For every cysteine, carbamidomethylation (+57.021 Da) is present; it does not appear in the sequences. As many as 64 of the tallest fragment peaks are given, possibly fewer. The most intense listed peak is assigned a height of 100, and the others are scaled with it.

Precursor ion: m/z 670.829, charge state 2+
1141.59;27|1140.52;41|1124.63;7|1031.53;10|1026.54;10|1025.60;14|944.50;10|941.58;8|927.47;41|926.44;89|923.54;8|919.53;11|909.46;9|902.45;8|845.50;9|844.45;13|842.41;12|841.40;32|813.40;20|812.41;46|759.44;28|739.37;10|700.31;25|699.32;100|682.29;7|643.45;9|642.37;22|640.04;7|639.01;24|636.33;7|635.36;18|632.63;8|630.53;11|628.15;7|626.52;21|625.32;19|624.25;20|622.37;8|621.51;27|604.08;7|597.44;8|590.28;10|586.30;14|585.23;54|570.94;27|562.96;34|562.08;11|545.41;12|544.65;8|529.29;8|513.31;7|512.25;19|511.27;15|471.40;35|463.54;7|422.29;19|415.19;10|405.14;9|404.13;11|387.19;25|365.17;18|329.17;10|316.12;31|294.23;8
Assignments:
mz,ion
294.23,y2
422.29,y3
585.23,y4
699.32,y5
812.41,y6
926.44,y7
1025.60,y8
1140.52,y9
570.94,y9^2+
316.12,b3
415.19,b4
529.29,b5
642.37,b6
919.53,b8
404.13,y3-18
682.29,y5-17
909.46,y7-17
511.27,b5-18
512.25,b5-17
624.25,b6-18
739.37,b7-17
902.45,b8-17
387.19,a4
586.30,y4 isotope
643.45,b6 isotope
700.31,y5 isotope
813.40,y6 isotope
927.47,y7 isotope
1026.54,y8 isotope
1141.59,y9 isotope
Best match: SIDVNLNYQM[Oxidation]K
Confidence in the match: very high, 99%
Alternative assignments: none in contention
Mods: oxidation on M10 | Chemical formula: C57H93N15O20S | Backbone bonds with an ion: 8 of 10 | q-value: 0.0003 | Protein match: Xaa-pro aminopeptidase (pepP, Q5ZZM7) | Observed mass: 1339.643 Da | Order not shown by the fragments: S1-I2, M10-K11

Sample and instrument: The study covers Mesomycoplasma hyopneumoniae 232 and Mycoplasma feriruminatoris. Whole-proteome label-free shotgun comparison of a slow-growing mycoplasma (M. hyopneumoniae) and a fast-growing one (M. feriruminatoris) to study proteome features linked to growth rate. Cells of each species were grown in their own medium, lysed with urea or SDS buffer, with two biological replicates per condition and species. Conditions of this sample: strain: 232; material: cells; medium: Hayflick medium without glucose with 0.5% sodium pyruvate; time: 48 h growth. Digestion enzyme: trypsin. Fragmentation was carried out by CID, with LTQ Orbitrap Velos as the instrument. The fragment scans are low resolution (about ±0.5 m/z).